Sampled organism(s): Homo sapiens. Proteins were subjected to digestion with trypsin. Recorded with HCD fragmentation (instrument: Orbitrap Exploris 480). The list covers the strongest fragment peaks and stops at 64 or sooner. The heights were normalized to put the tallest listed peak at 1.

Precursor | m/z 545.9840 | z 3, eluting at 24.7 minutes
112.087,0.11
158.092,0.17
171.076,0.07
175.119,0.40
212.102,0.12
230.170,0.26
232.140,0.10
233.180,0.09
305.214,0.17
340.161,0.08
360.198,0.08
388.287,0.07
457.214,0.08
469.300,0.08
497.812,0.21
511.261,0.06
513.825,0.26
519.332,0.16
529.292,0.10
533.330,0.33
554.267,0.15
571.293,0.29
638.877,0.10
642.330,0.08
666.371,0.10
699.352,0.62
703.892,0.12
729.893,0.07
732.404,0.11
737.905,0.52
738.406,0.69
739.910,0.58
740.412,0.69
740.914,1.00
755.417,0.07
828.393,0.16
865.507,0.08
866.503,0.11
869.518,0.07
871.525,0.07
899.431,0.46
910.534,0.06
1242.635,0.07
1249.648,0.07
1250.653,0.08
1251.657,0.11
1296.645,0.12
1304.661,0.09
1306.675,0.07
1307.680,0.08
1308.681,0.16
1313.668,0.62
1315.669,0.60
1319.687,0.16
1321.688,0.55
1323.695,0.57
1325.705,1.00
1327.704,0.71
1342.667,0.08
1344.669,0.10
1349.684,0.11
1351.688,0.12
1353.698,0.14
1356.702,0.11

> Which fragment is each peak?
175.119 (y1); 232.140 (y2); 360.198 (y3); 571.293 (y5); 642.330 (y6); 699.352 (y7); 828.393 (y8); 899.431 (y9); 469.300 (b3++); 497.812 (b4++); 533.330 (b5++); 638.877 (b7++); 158.092 (y1-NH3); 457.214 (y4-NH3); 554.267 (y5-NH3); 340.161 (internal PNQ); 112.087 (immonium R-NH3); 305.214 (tag ion)

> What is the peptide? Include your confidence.
[+304.2071]-K[+304.2071]AEGAPNQGR, 99%

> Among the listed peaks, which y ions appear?
y1, y2, y3, y5, y6, y7, y8 and y9.

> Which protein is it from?
Ribosome-binding protein 1 (RRBP1, Q9P2E9), residues 211 to 220.